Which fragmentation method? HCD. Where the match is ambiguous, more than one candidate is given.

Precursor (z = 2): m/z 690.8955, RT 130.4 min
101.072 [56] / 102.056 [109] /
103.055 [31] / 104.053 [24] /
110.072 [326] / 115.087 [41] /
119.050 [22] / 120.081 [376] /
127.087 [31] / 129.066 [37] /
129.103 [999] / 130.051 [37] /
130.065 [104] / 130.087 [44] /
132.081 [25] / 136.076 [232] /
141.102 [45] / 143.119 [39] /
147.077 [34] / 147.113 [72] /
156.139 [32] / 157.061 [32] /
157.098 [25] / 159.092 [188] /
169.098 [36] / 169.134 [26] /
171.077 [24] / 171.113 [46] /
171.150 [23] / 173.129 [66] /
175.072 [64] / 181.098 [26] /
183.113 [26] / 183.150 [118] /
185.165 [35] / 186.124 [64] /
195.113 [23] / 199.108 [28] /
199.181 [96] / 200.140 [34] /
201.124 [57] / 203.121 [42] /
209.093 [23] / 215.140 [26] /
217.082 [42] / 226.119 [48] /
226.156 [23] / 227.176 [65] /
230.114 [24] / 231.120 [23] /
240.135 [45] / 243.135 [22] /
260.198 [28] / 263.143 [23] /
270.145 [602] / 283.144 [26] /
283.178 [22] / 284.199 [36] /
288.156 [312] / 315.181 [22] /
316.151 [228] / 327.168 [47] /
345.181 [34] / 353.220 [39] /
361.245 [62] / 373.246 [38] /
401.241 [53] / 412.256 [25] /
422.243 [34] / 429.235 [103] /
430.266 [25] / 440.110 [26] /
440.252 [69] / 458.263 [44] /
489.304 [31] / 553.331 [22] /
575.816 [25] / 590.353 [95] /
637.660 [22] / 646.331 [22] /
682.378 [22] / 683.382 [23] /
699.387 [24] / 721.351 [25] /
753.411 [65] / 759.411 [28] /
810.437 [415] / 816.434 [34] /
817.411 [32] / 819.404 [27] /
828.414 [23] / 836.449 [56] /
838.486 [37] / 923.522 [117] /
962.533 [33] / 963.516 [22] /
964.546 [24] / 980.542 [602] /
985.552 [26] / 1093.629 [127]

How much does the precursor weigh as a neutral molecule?
With 1.00728 as the proton mass, (m/z − 1.00728) × 2 = 1379.776 Da.

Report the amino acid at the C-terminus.
K, that is, lysine.

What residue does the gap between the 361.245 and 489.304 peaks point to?
With a residue mass of 128.059, glutamine (Q) matches the gap of 128.059.

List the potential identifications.
SSLIGLGYTQTLK
Conf.: confident
Alternatives: none close

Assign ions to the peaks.
immonium Q 101.07
y1-H2O 129.10
y1-NH3 130.09
immonium Y 136.08
a2 147.08
y1 147.11
b2-H2O 157.06
b2 175.07
y2 260.20
b3-H2O 270.15
int(LIG) 284.20
b3 288.16
y3 361.25
a4 373.25
b4 401.24
a5 430.27
b5-H2O 440.25
b5 458.26
y4 489.30
b6-H2O 553.33
y5 590.35
parent-NH3^2 682.38
y6 753.41
y7 810.44
y8 923.52
y9-H2O 962.53
y9-NH3 963.52
y9 980.54
y10 1093.63

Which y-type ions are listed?
y1, y2, y3, y4, y5, y6, y7, y8, y9 and y10.

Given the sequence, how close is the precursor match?
Theoretical m/z 690.8903; mass error +7.5 ppm.

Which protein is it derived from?
Non-selective voltage-gated ion channel VDAC1 (VDAC1, P21796), residues 240 to 252.

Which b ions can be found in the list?
b2, b3, b4 and b5.